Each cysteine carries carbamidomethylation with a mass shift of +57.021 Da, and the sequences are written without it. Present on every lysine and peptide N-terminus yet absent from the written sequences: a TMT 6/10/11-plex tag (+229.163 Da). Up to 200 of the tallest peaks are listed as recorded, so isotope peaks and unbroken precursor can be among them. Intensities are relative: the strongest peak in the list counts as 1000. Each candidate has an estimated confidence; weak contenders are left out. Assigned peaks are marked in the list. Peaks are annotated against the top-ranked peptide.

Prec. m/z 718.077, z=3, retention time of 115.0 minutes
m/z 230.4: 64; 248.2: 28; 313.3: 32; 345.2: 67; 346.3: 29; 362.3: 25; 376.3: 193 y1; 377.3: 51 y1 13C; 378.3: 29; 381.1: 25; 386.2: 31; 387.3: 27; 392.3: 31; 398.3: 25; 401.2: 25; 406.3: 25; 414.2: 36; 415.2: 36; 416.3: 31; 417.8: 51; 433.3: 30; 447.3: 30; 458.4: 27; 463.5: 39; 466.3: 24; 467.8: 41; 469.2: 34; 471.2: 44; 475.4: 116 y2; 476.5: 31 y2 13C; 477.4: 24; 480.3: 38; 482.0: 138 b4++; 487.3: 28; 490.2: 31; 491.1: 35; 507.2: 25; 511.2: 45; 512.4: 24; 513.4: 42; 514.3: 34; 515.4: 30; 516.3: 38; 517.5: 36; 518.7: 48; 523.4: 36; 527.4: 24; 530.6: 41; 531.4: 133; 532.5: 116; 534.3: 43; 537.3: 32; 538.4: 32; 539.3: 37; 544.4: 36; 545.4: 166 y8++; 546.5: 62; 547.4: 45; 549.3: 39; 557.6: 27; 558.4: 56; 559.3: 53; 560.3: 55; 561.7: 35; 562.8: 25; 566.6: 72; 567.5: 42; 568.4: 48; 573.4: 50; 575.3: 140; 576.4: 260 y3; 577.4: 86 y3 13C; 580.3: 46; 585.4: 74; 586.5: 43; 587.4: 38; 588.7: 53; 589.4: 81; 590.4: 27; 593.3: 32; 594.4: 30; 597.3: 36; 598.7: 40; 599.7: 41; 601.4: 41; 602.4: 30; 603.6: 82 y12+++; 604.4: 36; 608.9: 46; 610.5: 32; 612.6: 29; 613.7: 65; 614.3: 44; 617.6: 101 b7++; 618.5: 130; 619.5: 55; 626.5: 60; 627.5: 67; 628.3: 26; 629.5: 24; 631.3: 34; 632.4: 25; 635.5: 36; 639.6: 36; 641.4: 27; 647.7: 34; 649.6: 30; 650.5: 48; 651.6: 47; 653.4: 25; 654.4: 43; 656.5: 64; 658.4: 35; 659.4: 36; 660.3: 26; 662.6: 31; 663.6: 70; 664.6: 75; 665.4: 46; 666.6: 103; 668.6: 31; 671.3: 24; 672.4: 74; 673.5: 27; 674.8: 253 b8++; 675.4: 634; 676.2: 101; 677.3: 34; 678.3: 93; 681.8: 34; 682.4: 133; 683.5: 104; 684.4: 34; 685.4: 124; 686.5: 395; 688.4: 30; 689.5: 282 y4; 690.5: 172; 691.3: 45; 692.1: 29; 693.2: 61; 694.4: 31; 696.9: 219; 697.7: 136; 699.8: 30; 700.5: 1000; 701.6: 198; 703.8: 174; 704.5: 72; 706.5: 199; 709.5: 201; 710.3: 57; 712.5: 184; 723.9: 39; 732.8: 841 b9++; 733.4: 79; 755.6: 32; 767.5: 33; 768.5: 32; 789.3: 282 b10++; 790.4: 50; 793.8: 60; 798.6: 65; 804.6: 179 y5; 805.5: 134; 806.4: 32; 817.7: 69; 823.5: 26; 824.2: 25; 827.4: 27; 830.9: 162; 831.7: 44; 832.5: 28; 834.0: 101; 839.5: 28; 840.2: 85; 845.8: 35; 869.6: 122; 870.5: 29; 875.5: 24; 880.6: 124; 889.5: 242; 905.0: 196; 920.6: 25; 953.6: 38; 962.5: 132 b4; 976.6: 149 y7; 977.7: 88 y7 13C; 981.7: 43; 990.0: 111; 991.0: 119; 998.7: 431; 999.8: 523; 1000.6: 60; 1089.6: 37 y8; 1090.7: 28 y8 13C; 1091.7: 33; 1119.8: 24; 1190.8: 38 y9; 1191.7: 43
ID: DMKETLGDDITVK [0.99]
Mods: only the fixed ones
Molecular formula: C85[13C]12H165N18[15N]3O30S
Monoisotopic mass: 2151.2066 Da
Share of listed intensity explained: 22%
Precursor neutral mass: 2151.209 Da
Order not fixed by the main ion series: M2-E4

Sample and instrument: The material is from Mus musculus. Sample conditions: strain: NIH3T3; material: cell lysate; extract: biotinylated 20(S)-hydroxycholesterol probe pulldown; method: TMT6plex labelling, real-time search. Protein cleavage by trypsin. Fragmentation was carried out by CID. Fragment m/z values are accurate only to about 0.5.